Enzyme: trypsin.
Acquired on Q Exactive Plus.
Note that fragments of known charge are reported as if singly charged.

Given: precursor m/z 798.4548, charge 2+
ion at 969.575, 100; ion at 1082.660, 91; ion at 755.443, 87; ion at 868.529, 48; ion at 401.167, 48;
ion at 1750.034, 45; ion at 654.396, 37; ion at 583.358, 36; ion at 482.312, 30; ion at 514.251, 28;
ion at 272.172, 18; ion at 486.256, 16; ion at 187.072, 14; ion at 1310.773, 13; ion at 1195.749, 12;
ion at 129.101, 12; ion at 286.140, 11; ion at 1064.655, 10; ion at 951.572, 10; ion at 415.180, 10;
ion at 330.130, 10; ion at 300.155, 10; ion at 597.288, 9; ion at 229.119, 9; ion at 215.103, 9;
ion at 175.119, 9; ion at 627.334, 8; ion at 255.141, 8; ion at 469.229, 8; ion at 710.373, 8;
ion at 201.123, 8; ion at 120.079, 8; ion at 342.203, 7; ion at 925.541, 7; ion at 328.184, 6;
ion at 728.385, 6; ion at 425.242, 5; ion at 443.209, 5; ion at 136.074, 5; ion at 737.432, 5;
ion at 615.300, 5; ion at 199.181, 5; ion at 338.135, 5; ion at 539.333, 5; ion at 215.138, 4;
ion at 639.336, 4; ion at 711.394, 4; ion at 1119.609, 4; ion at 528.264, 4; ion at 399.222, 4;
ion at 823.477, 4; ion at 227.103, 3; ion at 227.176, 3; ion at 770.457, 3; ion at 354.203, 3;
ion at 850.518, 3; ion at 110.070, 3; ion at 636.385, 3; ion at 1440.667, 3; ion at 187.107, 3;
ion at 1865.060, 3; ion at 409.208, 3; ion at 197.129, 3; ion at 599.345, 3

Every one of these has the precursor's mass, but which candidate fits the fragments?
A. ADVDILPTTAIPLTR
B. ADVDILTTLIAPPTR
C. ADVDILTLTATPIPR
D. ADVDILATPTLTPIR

ADVDILTLTATPIPR, option C. Matched b and y ion counts: 10 for A, 13 for B, 17 for C and 10 for D.

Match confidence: high
Peak assignments: 175.12: y1+ +R | 272.17: y2+ +P | 482.31: y4+ +PI | 583.36: y5+ +T | 654.40: y6+ +A | 755.44: y7+ +T | 868.53: y8+ +L | 969.58: y9+ +T | 1082.66: y10+ +L | 1195.75: y11+ +I | 1310.77: y12+ +D | 187.07: b2+ +AD | 286.14: b3+ +V | 401.17: b4+ +D | 514.25: b5+ +I | 627.33: b6+ +L | 728.39: b7+ +T | 636.39: y6-H2O+ | 737.43: y7-H2O+ | 850.52: y8-H2O+ | 951.57: y9-H2O+ | 1064.66: y10-H2O+ | 710.37: b7-H2O+ | 486.26: a5+ | 599.35: a6+ | 187.11: int. DV-CO | 197.13: int. LT-H2O | 199.18: int. IL-CO | 201.12: int. DI-CO | 215.10: int. DV | 215.14: int. LT | 227.18: int. IL | 229.12: int. DI | 330.13: int. DVD | 342.20: int. DIL